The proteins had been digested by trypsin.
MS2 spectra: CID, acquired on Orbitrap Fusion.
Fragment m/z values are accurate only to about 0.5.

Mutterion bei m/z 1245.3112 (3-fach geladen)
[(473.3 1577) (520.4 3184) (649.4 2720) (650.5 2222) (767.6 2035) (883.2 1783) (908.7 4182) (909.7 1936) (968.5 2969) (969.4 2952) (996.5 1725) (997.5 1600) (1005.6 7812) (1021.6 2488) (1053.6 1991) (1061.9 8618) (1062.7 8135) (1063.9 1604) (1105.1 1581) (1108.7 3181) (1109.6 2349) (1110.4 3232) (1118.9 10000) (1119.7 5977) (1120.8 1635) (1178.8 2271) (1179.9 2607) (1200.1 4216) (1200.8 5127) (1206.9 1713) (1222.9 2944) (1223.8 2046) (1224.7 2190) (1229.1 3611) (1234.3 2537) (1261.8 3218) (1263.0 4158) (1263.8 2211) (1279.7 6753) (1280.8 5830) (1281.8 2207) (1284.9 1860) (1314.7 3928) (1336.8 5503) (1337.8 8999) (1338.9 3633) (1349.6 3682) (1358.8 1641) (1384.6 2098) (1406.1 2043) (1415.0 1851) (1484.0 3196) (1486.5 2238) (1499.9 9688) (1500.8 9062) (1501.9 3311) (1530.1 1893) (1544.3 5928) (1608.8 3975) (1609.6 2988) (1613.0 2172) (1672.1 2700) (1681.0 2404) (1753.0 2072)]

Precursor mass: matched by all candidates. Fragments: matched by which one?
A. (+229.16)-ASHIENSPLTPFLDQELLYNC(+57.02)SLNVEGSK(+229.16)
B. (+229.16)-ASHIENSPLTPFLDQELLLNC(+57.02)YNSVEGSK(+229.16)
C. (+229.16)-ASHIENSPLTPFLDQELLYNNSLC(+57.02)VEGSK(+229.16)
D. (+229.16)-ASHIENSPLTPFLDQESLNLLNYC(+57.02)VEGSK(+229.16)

The answer is (+229.16)-ASHIENSPLTPFLDQELLYNNSLC(+57.02)VEGSK(+229.16), option C. Matched b and y ions per candidate: 15 for A, 11 for B, 17 for C and 10 for D.

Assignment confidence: 0.99
Assigned peaks: 520.4 y3 | 649.4 y4 | 908.7 y6 | 1021.6 y7 | 1108.7 y8 | 1222.9 y9 | 1336.8 y10 | 1499.9 y11 | 1613.0 y12 | 1179.9 y18^2 | 767.6 b5 | 968.5 b7 | 1178.8 b9 | 1279.7 b10 | 1061.9 b17^2 | 1200.1 b19^2 | 1261.8 b10-H2O | 1358.8 b11-H2O | 909.7 y6 isotope | 1109.6 y8 isotope | 1223.8 y9 isotope | 1280.8 b10 isotope | 1500.8 y11 isotope